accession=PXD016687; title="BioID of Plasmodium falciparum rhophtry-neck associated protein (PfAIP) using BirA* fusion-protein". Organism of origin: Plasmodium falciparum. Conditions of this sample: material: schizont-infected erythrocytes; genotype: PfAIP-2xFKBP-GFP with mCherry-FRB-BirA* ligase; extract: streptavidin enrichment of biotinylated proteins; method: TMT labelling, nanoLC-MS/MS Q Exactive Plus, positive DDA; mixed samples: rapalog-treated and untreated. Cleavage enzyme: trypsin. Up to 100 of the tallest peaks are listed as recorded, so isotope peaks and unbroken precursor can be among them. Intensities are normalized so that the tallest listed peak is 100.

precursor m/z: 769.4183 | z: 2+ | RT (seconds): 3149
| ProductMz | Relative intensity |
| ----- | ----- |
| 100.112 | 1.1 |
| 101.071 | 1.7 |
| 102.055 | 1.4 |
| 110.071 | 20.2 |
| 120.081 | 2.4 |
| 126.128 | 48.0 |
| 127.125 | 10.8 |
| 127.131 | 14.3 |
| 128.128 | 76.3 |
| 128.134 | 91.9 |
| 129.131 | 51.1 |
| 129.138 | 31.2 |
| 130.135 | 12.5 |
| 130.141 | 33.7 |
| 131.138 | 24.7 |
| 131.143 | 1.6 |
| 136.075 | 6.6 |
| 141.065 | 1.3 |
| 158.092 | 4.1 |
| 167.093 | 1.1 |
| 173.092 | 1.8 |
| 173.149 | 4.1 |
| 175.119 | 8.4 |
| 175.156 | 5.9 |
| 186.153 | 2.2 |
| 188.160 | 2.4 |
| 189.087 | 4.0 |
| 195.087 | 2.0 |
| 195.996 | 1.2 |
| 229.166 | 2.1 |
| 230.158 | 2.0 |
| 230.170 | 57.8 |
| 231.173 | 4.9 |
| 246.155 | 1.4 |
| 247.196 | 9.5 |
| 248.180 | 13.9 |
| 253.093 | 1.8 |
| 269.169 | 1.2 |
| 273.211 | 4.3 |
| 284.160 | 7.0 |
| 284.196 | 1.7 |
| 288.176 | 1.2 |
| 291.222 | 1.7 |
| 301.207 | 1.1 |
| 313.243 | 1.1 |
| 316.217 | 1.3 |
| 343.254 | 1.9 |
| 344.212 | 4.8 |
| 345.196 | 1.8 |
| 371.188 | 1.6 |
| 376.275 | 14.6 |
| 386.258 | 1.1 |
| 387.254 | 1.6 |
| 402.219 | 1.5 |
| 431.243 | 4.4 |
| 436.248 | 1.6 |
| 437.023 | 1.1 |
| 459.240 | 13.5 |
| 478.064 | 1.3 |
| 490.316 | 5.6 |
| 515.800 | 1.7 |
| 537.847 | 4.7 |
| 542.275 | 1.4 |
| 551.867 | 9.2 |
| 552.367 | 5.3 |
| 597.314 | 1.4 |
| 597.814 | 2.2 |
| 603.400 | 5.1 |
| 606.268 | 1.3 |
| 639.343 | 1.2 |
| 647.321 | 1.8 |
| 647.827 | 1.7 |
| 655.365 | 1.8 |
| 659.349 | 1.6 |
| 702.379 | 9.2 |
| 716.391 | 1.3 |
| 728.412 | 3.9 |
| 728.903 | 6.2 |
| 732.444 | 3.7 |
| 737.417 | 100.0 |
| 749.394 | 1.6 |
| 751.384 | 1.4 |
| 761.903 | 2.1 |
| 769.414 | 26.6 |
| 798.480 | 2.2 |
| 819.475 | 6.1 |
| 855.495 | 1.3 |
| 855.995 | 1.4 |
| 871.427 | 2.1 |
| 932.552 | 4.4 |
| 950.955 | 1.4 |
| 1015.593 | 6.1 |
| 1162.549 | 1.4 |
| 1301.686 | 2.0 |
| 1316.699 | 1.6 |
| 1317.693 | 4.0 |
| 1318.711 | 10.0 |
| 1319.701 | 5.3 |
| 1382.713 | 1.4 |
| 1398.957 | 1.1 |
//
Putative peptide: (tmt)-NDM(ox)LSELNK(tmt)
How sure: 99%
Backbone bonds with an ion: 8 of 8; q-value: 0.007; Precursor neutral mass: 1536.822 Da; Residues the ladder does not order: none
Peak assignments: 102.055 Imm-E, 126.128 tag reporter, 127.125 tag reporter, 127.131 tag reporter, 128.128 tag reporter, 128.134 tag reporter, 129.131 tag reporter, 129.138 tag reporter, 130.135 tag reporter, 130.141 tag reporter, 131.138 tag reporter, 131.143 tag reporter, 230.170 whole tag, 231.173 whole tag 13C, 316.217 a(1), 344.212 b(1), 376.275 y(1), 431.243 a(2), 459.240 b(2), 490.316 y(2), 542.275 b(3)-CH4SO, 597.814 y(8)^2, 603.400 y(3), 606.268 b(3), 732.444 y(4), 737.417 parent-CH4SO^2, 769.414 parent^2, 819.475 y(5), 871.427 b(6)-CH4SO, 932.552 y(6), 1015.593 y(7)-CH4SO, 1162.549 b(8)